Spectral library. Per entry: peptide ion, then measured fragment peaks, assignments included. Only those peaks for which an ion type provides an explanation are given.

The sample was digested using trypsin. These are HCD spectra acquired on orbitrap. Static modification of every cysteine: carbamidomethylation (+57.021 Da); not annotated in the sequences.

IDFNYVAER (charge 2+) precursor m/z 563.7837
{120.081, 100} = imm F
{229.119, 43} = b2
{375.204, 42} = y3
{474.272, 66} = y4
{637.331, 57} = y5
{751.376, 82} = y6
{898.432, 44} = y7
{1013.456, 71} = y8
Est. probability: 0.90

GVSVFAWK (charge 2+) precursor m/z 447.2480
{129.102, 100} = a2
{147.113, 9} = y1
{157.097, 20} = b2
{159.092, 15} = imm W
{333.192, 22} = y2
{404.232, 11} = y3
{551.300, 24} = y4
{650.366, 6} = y5
{737.396, 34} = y6
Est. probability: 0.99

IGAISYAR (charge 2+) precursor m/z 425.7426
{143.118, 3} = a2
{171.113, 33} = b2
{175.119, 10} = y1
{207.114, 8} = YA-CO internal
{229.128, 5} = y2-NH3
{235.110, 2} = YA internal
{242.150, 18} = b3
{409.221, 7} = y3
{496.251, 49} = y4
{609.338, 23} = y5
{680.372, 26} = y6
{720.370, 3} = y7-NH3
{737.393, 100} = y7
Est. probability: 0.99